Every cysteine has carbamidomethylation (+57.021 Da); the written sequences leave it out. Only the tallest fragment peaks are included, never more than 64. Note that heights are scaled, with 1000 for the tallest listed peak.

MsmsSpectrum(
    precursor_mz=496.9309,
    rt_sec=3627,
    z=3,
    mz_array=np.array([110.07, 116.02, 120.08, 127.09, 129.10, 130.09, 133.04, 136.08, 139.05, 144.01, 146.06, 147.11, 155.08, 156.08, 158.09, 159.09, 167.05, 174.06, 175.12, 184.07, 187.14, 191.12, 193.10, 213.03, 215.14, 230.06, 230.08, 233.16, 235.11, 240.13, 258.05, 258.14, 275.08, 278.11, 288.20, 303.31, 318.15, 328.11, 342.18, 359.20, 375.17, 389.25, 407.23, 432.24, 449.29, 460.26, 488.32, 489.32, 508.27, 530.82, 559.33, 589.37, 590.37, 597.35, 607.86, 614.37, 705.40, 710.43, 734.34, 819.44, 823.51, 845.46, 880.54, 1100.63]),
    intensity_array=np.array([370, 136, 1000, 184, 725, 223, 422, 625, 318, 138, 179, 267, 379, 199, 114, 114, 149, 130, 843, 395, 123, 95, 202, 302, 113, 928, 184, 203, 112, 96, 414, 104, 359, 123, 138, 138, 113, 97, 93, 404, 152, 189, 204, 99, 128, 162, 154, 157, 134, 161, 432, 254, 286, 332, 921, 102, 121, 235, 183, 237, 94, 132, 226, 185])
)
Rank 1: CNPGYGLLVRPSR
Confidence: confident
Lower-ranked matches: none
Chemical formula: C64H105N21O18S | Calculated monoisotopic mass: 1487.7667 Da | Share of listed intensity explained: 39% | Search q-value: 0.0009 | Source protein: Kinesin family member 13B (Kif13b, A0A286YCV9) | Species: Mus musculus
Peak annotations: a1 133.04; imm Y 136.08; y1-NH3 158.09; y1 175.12; b2-NH3 258.05; b2 275.08; internal GYG 278.11; internal PGY 318.15; y3-NH3 342.18; y3 359.20; internal PGYG 375.17; y8++ 449.29; y9++ 530.82; y10++ 559.33; y5-NH3 597.35; y11++ 607.86; y5 614.37; y6-NH3 710.43; y7-NH3 823.51; y8-NH3 880.54; y10-NH3 1100.63

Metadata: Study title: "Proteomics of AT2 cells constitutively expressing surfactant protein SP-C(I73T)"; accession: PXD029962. Sample: Mus musculus. Experimental condition: strain: C57BL/6J; material: isolated lung alveolar type 2 cells; genotype: Sftpc I73T knock-in with Emc3 deletion in AT2 cells (I73T/CreERT;Emc3 flox/flox). Peptides were produced with trypsin as the protease. Which instrument and fragmentation? Q Exactive HF and HCD.